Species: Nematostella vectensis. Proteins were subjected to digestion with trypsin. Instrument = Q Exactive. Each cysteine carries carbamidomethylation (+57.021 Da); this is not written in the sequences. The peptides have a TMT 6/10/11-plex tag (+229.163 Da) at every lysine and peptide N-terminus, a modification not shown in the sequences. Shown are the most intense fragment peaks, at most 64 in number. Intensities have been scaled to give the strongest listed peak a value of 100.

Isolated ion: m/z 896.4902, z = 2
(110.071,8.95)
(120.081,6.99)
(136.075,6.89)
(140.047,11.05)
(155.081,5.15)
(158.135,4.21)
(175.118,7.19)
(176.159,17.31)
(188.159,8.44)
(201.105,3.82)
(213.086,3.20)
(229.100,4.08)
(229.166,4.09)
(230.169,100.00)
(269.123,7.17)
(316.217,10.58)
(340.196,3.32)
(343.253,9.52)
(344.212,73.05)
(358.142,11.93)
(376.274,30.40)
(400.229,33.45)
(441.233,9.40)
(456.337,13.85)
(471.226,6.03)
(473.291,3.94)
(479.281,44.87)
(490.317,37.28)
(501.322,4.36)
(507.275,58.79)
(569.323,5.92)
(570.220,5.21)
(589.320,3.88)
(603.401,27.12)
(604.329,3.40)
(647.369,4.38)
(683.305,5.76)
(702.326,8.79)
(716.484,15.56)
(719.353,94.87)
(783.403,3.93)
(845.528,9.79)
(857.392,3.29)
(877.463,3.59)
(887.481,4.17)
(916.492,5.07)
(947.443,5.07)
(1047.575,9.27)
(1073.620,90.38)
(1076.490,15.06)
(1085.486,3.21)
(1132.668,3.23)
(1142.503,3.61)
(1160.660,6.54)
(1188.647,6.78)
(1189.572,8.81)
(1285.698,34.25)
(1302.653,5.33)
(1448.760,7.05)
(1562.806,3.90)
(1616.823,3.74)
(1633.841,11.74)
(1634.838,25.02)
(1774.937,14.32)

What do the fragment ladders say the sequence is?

Charge 2+ and m/z 896.4902 put the neutral mass of the precursor at 1790.966 Da.

We read the y series from the C-terminus, starting from water plus a proton (19.018):
y1 376.274: +357.256 = K(+229.16)
y2 490.317: +114.043 = N
y3 603.401: +113.084 = L/I
y4 716.484: +113.083 = L/I
y5 845.528: +129.044 = E
y7 1073.620: +228.092 = a gap that could be D + L/I, or E + V, or M + P, or N + N
y8 1188.647: +115.027 = D
y9 1285.698: +97.051 = P
y10 1448.760: +163.062 = Y
Mass difference, last y ion to MH+: 343.21 = N with the terminal +229.16

From the N-terminus, the b series, with one proton (1.007) as its origin:
b1 344.212: +343.205 = N with the terminal +229.16
b2 507.275: +163.063 = Y
b3 604.329: +97.054 = P
b4 719.353: +115.024 = D
b6 947.443: +228.090 = a gap that could be M + P, or N + N
b7 1076.490: +129.047 = E
b8 1189.572: +113.082 = L/I
b9 1302.653: +113.081 = L/I
MH+ less water exceeds the last b ion by 471.31, corresponding to a gap that could be K(+229.16) + N

Putting the steps together: NYPD{228.090}ELLNK. This is not a full sequence. Mass does not tell L from I, so L stands for either.

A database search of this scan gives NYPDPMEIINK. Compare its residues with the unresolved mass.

228.090 Da is PM, whose residues add up to 228.093.
Whole peptide: calculated 1790.964 Da, measured 1790.966.

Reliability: very strong, 99%
Labelled peaks:
| m/z | ion |
|---|---|
| 230.17 | cleaved tag |
| 719.35 | b4 |
| 1073.62 | y7 |
| 344.21 | b1 |
| 507.28 | b2 |
| 479.28 | a2 |
| 490.32 | y2 |
| 1285.70 | y9 |
| 376.27 | y1 |
| 603.40 | y3 |
| 716.48 | y4 |
| 1076.49 | b7 |
| 358.14 | PME internal |
| 316.22 | a1 |
| 845.53 | y5 |
| 1189.57 | b8 |
| 702.33 | b4-NH3 |
| 1448.76 | y10 |
| 136.08 | Imm-Y |
| 1188.65 | y8 |
| 471.23 | PMEI internal |
| 683.31 | PDPMEI internal |
| 1302.65 | b9 |
| 570.22 | PDPME internal |
| 947.44 | b6 |
| 887.48 | p-H2O(2+) |
| 229.10 | PM internal |
| 473.29 | y2-NH3 |
| 201.11 | PM-CO internal |
| 604.33 | b3 |
| 213.09 | PD internal |